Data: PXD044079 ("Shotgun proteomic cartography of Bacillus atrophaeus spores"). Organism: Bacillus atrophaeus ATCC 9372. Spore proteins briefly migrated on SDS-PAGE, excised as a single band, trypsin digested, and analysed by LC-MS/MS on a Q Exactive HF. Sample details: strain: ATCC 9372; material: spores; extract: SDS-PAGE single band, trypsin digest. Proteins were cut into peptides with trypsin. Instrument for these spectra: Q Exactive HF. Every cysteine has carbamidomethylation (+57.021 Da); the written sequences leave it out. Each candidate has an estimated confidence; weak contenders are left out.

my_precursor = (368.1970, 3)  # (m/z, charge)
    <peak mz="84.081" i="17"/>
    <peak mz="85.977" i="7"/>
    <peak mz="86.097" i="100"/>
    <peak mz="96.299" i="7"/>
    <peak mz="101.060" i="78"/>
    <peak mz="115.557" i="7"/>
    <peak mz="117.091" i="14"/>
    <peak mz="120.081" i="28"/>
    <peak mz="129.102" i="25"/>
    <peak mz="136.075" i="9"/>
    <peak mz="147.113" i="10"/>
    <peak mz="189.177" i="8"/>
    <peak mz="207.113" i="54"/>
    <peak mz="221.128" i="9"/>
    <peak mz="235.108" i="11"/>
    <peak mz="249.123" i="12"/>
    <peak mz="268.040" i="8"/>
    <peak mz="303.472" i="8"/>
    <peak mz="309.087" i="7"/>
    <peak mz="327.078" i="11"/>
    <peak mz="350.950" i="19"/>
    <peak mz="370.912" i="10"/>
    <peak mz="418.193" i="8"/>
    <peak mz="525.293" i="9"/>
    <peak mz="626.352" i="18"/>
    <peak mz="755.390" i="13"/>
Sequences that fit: {"LSFETSYKK": 0.98}
Modifications: none | Molecular formula: C51H79N11O16 | Precursor error: -1.3 ppm | Backbone bonds with an ion: 4 of 8 | Species: Bacillus atrophaeus | Precursor neutral mass: 1101.569 Da
Assigned peaks: 147.11 [y1], 525.29 [y4], 626.35 [y5], 755.39 [y6], 129.10 [y1-H2O], 84.08 [imm(K-NH3)], 86.10 [imm(L/I)], 120.08 [imm(F)], 136.08 [imm(Y)]